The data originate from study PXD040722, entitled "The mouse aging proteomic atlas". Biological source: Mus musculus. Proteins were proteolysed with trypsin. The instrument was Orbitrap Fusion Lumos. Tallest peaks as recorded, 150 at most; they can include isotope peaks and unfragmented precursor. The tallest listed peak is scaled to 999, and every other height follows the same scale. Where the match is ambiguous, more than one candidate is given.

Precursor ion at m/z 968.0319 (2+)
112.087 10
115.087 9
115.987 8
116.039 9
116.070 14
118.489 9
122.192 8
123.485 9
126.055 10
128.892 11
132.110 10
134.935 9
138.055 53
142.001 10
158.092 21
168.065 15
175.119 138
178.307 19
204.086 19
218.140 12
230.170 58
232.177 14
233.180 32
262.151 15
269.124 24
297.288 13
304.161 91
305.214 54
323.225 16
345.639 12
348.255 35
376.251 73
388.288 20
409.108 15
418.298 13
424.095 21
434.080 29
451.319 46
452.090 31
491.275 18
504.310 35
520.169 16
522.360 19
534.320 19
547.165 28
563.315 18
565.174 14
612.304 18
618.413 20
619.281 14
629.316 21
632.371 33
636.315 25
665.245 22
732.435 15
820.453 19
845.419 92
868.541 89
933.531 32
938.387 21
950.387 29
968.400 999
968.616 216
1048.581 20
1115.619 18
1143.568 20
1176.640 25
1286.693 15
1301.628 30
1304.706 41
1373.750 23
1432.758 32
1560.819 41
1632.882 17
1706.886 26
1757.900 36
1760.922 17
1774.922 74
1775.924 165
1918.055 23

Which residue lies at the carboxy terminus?
Arginine, symbol R.

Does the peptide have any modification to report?
Yep: a TMTpro tag on the N-terminus.

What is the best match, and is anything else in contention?
1) [TMTpro]-AQQQQNLSGLSTLSR - very high

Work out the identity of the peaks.
y1: 175.119
y2: 262.151
y5: 563.315
y8: 820.453
y9: 933.531
b1: 376.251
b2: 504.310
b3: 632.371
b7: 1115.619
b12: 1560.819
b14: 1760.922
y1-NH3: 158.092
a1: 348.255
immonium R-NH3: 112.087
cleaved tag: 305.214